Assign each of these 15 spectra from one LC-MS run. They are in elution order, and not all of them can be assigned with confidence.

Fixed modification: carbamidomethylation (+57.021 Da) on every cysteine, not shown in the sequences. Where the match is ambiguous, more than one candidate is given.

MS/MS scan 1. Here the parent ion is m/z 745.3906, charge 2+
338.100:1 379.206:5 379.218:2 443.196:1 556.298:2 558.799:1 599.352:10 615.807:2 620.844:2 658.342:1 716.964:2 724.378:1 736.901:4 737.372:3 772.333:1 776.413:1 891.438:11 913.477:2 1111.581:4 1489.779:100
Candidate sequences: no peptide assigned

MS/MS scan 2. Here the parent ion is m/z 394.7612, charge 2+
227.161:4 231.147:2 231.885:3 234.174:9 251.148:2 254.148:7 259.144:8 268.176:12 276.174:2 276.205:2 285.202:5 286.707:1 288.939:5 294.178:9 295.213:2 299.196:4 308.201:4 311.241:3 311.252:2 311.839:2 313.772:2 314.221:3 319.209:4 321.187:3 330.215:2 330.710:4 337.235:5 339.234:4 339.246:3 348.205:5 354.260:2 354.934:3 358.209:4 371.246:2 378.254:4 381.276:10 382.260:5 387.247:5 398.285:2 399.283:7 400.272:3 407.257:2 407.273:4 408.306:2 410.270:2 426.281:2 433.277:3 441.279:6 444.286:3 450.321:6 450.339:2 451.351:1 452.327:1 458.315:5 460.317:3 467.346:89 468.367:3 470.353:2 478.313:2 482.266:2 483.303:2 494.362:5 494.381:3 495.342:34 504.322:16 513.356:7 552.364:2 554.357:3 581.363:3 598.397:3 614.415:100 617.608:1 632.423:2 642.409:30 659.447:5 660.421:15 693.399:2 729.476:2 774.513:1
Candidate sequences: unassigned

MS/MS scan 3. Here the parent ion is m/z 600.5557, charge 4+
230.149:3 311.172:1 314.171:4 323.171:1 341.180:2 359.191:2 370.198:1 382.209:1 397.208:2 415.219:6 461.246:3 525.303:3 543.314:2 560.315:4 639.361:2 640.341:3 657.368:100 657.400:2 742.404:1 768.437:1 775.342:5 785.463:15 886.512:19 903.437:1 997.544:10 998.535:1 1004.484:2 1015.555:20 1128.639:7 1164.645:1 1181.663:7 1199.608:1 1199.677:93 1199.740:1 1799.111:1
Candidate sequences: unidentified
A peptide near this m/z would explain some peaks: ALETKPVNATR, charge 2, m/z 600.34; its peaks: 314.171 b3 | 415.219 b4 | 461.246 y4 | 543.314 b5 | 560.315 y5 | 657.368 y6 | 785.463 y7 | 886.512 y8 | 1015.555 y9 | 1128.639 y10

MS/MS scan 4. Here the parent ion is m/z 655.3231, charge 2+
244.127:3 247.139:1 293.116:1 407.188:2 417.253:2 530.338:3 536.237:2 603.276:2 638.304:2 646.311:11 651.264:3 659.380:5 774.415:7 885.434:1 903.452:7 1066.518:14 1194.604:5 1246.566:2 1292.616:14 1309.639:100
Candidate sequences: no confident match

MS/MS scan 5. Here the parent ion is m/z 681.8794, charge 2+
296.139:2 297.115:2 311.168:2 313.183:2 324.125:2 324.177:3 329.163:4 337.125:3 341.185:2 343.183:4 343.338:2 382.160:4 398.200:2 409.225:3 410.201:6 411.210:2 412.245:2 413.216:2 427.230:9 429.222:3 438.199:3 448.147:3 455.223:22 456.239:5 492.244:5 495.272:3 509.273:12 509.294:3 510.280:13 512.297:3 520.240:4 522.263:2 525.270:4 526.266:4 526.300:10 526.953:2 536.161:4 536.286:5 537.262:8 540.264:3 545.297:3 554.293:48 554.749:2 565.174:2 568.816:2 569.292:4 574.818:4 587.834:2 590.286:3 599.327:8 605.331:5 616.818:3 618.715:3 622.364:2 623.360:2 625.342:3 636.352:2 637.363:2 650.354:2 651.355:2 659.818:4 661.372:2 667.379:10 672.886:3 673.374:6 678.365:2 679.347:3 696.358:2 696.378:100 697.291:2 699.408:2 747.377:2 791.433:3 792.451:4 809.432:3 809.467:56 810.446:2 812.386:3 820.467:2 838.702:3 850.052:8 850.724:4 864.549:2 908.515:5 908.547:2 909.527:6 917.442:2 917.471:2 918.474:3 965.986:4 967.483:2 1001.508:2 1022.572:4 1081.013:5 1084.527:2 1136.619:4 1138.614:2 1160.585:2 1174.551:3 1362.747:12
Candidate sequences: not identified

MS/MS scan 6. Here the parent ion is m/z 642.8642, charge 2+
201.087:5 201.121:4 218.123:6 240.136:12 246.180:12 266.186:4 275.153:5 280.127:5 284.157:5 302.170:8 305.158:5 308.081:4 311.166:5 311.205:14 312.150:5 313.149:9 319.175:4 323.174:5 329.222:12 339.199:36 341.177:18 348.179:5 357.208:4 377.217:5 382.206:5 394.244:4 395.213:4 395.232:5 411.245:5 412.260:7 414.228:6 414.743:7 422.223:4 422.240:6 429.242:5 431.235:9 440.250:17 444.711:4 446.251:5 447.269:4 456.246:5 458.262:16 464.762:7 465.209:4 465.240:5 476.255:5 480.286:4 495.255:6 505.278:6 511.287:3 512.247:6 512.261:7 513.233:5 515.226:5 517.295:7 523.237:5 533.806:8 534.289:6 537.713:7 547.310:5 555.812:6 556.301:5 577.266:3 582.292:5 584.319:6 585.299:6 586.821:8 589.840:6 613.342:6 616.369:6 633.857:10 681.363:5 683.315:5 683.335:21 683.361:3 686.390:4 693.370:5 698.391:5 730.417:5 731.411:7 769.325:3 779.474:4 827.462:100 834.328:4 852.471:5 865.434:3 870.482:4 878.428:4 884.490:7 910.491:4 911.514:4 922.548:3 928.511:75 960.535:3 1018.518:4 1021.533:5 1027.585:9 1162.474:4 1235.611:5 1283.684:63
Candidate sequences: unassigned

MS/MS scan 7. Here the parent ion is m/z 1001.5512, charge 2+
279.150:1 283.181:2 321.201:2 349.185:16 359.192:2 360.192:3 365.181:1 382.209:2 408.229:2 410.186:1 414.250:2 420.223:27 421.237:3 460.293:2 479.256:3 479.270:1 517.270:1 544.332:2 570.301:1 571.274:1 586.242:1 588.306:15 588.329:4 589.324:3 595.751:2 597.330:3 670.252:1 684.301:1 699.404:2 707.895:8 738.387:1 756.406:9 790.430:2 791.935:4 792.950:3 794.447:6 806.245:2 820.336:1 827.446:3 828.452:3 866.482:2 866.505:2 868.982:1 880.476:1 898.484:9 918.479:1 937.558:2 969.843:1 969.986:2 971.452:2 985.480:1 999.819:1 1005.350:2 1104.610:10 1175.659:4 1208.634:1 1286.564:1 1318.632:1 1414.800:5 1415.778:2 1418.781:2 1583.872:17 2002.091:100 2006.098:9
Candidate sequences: unassigned

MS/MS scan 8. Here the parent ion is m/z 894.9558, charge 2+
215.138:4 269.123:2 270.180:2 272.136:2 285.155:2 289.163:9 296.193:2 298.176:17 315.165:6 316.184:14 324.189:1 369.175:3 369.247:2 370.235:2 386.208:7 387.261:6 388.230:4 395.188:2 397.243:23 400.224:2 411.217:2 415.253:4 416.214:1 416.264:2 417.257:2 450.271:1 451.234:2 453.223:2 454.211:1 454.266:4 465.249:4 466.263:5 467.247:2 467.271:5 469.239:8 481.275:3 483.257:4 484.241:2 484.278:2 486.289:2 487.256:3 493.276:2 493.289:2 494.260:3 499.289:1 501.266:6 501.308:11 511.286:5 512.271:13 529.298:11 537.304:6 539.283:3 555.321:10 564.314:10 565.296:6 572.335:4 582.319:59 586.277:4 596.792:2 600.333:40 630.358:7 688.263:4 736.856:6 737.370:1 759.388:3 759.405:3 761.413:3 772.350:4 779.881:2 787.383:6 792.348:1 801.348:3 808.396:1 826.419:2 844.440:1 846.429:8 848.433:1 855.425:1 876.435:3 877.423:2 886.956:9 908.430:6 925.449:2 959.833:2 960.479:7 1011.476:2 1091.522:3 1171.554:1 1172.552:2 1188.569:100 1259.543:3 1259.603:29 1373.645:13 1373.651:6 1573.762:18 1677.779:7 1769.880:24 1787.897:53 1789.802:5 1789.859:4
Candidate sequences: no peptide assigned
A peptide near this m/z would explain some peaks: TLTVNAPMNSEELVNR, charge 2, m/z 894.45; its peaks: 215.138 b2 | 289.163 y2 | 316.184 b3 | 388.230 y3 | 415.253 b4 | 529.298 b5 | 600.333 b6 | 630.358 y5 | 759.405 y6 | 846.429 y7 | 960.479 y8 | 1091.522 y9 | 1188.569 y10 | 1259.603 y11 | 1373.645 y12 | 1573.762 y14

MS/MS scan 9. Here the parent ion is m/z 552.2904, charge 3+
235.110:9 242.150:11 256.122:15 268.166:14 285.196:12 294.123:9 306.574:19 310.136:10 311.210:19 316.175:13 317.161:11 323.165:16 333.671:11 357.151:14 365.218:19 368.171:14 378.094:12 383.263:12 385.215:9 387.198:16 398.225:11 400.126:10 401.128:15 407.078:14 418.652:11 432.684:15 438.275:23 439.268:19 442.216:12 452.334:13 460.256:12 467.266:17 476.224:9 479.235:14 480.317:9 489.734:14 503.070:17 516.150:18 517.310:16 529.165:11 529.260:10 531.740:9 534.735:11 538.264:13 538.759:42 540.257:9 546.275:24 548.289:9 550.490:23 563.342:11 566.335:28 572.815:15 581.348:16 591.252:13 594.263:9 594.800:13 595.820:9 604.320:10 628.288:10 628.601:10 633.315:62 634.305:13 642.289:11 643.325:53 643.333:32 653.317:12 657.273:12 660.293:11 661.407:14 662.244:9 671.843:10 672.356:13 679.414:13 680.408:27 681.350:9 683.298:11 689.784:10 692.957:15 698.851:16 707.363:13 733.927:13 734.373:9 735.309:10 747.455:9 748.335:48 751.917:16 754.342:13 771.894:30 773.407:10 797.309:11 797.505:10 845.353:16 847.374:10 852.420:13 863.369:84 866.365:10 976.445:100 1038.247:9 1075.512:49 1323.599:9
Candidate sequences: not identified

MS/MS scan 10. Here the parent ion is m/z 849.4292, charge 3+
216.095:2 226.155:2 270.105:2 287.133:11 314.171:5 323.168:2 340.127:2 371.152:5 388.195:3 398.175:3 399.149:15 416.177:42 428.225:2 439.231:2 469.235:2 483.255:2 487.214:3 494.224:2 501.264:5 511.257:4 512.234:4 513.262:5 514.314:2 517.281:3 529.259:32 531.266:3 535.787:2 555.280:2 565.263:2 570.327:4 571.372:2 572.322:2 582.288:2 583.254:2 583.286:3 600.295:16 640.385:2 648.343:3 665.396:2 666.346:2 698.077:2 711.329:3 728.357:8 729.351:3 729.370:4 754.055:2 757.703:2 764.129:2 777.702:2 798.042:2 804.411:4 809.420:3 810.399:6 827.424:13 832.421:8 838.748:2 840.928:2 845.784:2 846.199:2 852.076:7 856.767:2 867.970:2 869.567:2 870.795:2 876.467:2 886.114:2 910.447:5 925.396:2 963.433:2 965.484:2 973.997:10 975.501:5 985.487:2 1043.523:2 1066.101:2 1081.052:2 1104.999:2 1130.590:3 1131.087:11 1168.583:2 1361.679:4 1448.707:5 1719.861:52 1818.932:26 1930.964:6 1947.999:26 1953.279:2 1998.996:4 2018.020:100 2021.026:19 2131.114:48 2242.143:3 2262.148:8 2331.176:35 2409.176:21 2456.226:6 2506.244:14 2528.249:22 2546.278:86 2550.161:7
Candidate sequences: unidentified

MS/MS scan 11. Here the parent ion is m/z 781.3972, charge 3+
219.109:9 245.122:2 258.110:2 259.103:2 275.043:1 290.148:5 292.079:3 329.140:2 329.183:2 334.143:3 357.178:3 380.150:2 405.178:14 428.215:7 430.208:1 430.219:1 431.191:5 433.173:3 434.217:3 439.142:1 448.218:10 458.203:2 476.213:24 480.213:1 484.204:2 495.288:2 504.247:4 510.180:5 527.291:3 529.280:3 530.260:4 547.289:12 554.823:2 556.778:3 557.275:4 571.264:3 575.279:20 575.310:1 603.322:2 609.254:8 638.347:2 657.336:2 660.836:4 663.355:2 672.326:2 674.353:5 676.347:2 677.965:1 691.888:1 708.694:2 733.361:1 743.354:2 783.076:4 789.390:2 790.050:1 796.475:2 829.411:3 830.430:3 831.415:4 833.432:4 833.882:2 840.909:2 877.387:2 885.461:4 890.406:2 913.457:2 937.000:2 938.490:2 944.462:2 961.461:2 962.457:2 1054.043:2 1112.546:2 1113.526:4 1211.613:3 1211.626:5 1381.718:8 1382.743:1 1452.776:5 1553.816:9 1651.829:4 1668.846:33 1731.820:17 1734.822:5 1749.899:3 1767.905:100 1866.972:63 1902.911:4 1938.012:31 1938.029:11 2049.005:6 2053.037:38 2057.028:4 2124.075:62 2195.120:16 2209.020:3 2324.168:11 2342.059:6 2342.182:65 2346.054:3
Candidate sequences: unknown

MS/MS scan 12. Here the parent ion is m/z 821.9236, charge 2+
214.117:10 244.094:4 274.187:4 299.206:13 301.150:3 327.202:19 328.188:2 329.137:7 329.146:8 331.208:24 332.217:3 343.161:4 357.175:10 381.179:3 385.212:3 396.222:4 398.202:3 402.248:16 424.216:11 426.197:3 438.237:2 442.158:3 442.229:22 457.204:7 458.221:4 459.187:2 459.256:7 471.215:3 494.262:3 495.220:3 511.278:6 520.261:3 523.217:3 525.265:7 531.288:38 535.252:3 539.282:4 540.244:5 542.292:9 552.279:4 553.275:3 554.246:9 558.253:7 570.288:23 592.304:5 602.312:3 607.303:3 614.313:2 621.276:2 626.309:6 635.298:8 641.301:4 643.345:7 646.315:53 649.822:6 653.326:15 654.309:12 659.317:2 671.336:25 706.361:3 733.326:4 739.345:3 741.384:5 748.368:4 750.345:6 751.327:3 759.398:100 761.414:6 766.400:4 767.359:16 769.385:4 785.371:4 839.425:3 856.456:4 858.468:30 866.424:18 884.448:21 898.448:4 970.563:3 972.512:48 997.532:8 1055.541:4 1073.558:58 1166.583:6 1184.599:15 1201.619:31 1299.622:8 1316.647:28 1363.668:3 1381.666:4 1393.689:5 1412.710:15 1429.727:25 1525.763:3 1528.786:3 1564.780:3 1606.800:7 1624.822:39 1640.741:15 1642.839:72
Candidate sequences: not identified

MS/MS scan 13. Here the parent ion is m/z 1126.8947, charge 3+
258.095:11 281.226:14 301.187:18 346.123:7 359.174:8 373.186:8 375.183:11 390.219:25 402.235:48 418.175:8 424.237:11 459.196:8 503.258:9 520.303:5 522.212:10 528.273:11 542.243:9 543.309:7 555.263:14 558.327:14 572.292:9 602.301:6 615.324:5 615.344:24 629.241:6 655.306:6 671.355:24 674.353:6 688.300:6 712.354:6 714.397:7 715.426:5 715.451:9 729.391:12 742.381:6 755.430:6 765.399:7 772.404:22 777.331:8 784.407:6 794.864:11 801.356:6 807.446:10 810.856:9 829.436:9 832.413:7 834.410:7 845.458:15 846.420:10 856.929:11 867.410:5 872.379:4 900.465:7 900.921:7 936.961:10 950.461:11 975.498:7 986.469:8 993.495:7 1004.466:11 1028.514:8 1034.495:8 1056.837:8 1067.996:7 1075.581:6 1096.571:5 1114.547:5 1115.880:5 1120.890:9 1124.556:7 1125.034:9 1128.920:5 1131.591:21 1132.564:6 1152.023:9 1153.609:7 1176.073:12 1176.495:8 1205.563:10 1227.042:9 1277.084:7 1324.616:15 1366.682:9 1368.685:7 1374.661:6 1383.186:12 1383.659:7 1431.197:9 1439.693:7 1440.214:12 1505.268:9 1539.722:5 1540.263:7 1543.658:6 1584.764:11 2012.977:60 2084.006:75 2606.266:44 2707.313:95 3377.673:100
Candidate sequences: no reliable match

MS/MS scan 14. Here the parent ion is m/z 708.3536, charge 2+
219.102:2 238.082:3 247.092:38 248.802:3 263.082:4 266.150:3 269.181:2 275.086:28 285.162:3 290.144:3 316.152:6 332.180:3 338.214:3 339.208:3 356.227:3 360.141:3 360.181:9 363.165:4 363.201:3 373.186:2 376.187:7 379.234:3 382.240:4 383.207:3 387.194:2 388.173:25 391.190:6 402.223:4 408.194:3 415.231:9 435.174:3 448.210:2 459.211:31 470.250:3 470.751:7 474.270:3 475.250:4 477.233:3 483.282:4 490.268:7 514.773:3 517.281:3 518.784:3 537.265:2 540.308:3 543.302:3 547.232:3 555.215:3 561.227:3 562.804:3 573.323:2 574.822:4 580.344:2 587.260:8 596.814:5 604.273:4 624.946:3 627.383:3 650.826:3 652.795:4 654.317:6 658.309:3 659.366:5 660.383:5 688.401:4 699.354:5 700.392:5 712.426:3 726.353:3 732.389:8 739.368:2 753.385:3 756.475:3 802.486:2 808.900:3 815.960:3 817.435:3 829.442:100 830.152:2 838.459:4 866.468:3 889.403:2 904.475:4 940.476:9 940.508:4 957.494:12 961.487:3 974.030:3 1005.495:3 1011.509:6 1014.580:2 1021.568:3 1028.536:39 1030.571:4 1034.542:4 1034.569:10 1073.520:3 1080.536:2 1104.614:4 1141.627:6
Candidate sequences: no reliable match

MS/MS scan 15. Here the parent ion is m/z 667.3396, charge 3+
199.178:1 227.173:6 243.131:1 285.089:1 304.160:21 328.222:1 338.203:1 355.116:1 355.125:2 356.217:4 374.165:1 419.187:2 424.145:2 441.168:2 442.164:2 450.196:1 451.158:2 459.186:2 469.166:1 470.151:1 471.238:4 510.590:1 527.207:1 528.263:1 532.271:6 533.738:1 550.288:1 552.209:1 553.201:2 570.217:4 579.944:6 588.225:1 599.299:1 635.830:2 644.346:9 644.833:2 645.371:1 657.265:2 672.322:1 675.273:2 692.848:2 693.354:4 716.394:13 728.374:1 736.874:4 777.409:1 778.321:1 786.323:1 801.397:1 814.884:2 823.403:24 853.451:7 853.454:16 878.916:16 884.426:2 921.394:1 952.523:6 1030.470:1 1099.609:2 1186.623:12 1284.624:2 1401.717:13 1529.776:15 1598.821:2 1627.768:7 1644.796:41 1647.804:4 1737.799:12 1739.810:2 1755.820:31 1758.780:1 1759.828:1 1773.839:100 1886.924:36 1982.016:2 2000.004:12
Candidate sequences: no peptide assigned

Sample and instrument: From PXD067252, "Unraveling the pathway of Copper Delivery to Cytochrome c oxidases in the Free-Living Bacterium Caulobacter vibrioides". Organism(s): Caulobacter vibrioides NA1000. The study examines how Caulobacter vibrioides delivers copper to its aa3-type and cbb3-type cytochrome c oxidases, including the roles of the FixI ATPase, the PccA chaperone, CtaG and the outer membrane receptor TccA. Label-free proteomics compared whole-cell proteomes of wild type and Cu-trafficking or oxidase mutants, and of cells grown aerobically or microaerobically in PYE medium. Enzyme: trypsin. Mass spectrometer: timsTOF Pro.